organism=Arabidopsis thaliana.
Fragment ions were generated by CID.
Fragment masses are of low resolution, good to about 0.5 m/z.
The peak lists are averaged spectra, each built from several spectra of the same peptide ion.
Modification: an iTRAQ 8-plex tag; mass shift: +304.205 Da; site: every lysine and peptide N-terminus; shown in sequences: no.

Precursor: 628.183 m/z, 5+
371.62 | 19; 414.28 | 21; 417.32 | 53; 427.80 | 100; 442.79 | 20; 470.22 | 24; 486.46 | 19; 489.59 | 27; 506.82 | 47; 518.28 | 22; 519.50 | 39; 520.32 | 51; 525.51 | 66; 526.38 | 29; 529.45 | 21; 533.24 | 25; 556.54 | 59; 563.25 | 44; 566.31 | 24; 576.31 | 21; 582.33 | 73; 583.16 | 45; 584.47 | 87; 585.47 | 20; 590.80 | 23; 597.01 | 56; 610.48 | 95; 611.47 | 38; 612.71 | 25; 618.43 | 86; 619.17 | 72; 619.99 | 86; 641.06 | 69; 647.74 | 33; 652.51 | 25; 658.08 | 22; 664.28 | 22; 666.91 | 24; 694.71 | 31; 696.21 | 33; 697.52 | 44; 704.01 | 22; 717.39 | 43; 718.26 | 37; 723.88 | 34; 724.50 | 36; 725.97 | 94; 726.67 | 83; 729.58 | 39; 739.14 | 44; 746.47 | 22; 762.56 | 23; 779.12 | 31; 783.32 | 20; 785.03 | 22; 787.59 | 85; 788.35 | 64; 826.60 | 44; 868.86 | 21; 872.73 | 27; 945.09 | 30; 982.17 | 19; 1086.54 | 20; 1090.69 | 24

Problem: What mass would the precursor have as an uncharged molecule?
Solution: 3135.879 Da, calculated as (m/z − 1.00728) × 5.

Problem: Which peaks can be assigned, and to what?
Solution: y10++ at 872.73, y10+++ at 582.33, y11+++ +I at 619.99, b2 +VE at 533.24, b4 +IA at 717.39, b5++ +H at 427.80, b8++ +IAE at 584.47, b9++ +L at 641.06, b10++ +I at 697.52, b11++ +G at 725.97, b15++ at 945.09, a3 at 618.43

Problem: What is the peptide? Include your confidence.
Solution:
* VEIAHIAELIGLPLDHVEKK [0.99]

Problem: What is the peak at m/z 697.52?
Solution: m/z 697.52 is labelled b10++, which refers to the first 10 residues (VEIAHIAELI), charge 2+.

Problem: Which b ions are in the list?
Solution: b2, b4, b5, b8, b9, b10, b11 and b15.

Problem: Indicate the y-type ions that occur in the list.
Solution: y10 and y11.